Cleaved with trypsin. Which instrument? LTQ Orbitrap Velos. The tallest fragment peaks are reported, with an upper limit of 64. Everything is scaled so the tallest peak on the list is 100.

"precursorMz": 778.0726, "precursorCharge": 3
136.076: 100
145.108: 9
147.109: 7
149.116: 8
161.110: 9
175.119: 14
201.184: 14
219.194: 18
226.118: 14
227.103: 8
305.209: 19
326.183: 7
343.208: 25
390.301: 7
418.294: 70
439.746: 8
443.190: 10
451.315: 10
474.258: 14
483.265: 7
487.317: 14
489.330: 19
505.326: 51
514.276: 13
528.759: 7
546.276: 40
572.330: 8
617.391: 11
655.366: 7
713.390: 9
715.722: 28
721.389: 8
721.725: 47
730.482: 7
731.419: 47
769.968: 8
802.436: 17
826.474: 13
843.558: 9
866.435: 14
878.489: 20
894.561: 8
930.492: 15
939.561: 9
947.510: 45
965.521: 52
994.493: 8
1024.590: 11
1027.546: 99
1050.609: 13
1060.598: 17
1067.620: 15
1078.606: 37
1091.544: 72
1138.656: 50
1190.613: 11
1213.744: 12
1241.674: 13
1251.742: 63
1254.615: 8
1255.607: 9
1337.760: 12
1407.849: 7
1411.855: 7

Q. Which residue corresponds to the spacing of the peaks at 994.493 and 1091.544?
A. Between the peaks lies a gap of 97.051, matching proline (P), for which the residue mass is 97.053.

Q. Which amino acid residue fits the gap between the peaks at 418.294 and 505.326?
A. With a residue mass of 87.032, serine (S) matches the gap of 87.032.

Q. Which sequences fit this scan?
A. [+304.2054]-LSPEFSLYPQFM[+15.9949]FHLR (very strong, 99%)

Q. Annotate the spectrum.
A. 136.076 immonium Y, 175.119 y1, 226.118 internal-PQ, 227.103 internal-PE, 390.301 a1, 418.294 b1, 487.317 b2-18, 505.326 b2, 514.276 y8-64^2, 546.276 y8^2, 572.330 y4, 655.366 y5-64, 731.419 b4, 802.436 y6-64, 866.435 y6, 878.489 b5, 930.492 y7-64, 947.510 b6-18, 965.521 b6, 994.493 y7, 1027.546 y8-64, 1050.609 a7, 1060.598 b7-18, 1078.606 b7, 1091.544 y8, 1190.613 y9-64, 1241.674 b8, 1254.615 y9

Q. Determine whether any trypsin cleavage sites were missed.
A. No.